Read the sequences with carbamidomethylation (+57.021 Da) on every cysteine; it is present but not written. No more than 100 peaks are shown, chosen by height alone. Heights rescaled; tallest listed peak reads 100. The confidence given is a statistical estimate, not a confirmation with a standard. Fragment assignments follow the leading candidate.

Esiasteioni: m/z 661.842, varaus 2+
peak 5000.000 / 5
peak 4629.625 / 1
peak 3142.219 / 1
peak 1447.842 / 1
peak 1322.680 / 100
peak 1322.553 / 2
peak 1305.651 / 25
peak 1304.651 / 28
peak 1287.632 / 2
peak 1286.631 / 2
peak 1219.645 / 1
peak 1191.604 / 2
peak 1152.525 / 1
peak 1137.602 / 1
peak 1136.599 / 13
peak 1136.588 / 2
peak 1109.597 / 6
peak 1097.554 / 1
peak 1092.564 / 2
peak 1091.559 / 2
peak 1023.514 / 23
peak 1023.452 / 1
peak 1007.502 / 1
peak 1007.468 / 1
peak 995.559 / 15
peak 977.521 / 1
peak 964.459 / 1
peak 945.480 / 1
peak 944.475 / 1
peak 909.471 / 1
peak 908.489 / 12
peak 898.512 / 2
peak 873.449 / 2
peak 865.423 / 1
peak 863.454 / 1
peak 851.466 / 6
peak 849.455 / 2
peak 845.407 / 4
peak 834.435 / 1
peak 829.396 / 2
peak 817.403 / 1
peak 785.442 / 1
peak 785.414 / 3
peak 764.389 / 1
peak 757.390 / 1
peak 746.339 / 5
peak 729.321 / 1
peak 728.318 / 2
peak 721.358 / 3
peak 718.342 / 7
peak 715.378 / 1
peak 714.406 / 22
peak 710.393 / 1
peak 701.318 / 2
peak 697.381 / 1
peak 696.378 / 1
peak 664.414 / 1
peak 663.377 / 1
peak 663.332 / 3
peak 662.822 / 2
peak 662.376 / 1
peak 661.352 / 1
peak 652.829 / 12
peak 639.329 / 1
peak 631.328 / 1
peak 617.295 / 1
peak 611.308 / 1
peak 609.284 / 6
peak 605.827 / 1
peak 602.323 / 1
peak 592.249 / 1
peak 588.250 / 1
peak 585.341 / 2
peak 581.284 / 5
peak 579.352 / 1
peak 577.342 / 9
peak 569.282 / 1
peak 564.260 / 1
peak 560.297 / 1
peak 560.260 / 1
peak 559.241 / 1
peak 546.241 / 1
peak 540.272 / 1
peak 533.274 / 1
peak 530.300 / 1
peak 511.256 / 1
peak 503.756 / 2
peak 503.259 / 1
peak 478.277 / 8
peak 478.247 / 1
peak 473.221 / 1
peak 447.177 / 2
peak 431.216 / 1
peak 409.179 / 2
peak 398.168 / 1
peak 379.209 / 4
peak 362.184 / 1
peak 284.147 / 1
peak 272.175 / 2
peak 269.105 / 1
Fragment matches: y(3) 379.209; y(4) 478.277; y(5) 577.342; y(6) 714.406; y(7) 851.466; y(8) 908.489; y(9) 1023.514; y(10) 1136.599; b(5) 609.284; b(6) 746.339; b(7) 845.407; b(8) 944.475; y(3)-NH3 362.184; y(7)-NH3 834.435; y(9)-H2O++ 503.259; a(2) 272.175; a(5) 581.284; a(6) 718.342; precursor 1322.680; internal GHHV 431.216; internal DGHH 447.177; b(8) M+1 945.480; y(10) M+1 1137.602
Best match: WLDGHHVVFGR
Assignment confidence: 99%
Calculated mass: 1321.6680 Da; Share of listed intensity explained: 56%; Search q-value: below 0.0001; Measured neutral mass: 1321.669 Da; Order not fixed by the main ion series: F9-R11

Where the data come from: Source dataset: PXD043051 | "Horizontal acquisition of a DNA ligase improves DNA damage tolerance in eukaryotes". The biological material was derived from Adineta vaga. The digestion used trypsin. The mass spectrometer used for acquisition was timsTOF Pro.